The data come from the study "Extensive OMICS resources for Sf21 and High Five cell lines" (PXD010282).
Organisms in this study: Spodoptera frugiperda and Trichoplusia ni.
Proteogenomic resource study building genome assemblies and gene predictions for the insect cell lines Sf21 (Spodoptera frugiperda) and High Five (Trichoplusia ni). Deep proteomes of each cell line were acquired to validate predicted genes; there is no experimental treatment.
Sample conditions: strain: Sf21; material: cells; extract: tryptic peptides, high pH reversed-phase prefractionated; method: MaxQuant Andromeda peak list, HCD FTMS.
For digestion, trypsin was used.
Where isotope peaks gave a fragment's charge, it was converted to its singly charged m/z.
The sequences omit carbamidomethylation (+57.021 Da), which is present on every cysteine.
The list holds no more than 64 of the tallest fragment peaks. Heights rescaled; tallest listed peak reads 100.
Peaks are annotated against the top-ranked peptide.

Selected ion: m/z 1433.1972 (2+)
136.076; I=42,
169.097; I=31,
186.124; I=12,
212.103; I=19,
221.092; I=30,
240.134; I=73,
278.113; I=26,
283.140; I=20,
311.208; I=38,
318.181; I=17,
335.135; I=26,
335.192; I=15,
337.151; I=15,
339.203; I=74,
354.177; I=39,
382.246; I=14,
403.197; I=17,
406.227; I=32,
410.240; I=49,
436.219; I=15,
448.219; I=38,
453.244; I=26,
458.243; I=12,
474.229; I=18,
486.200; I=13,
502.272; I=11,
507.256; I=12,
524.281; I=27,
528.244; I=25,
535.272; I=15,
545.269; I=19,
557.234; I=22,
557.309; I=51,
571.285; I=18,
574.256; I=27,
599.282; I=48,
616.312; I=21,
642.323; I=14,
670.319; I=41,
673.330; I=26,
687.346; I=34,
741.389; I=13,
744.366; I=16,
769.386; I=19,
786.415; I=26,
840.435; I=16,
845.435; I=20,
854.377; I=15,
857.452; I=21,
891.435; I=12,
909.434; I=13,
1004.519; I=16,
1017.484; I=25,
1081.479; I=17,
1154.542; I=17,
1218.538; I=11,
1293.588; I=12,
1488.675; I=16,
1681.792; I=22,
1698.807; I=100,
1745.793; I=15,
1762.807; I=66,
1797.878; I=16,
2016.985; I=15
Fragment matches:
mz,ion
136.076,imm. Y
240.134,internal PAA
283.140,internal NPA
318.181,internal VAF
335.135,internal GYN
335.192,y3
339.203,internal PAAV
354.177,internal NPAA
406.227,y4
410.240,internal PAAVA
448.219,b4
528.244,b5-NH3
535.272,y5
545.269,b5
557.309,internal PAAVAF
599.282,b6-NH3
616.312,b6
670.319,b7-NH3
687.346,b7
769.386,b8-NH3
786.415,b8
845.435,y8-CH4SO
857.452,b9
909.434,y8
1004.519,b10
1017.484,y10-CH4SO
1081.479,y10
1154.542,y11-CH4SO
1218.538,y11
1488.675,y14-CH4SO
1698.807,y16-CH4SO
1745.793,y16-NH3
1762.807,y16
1797.878,y17-CH4SO
Match: IGYNPAAVAFVPISGW[Trp->Kynurenin]HGDNM[Oxidation]LEASTK (confidence 0.85)
Modifications: oxidation to kynurenine on W16 and oxidation on M21
Theoretical neutral mass: 2864.3803 Da
Precursor error: -0.2 ppm
Matched intensity: 66%
Bonds covered: 14 of 26
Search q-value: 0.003
Observed mass: 2864.380 Da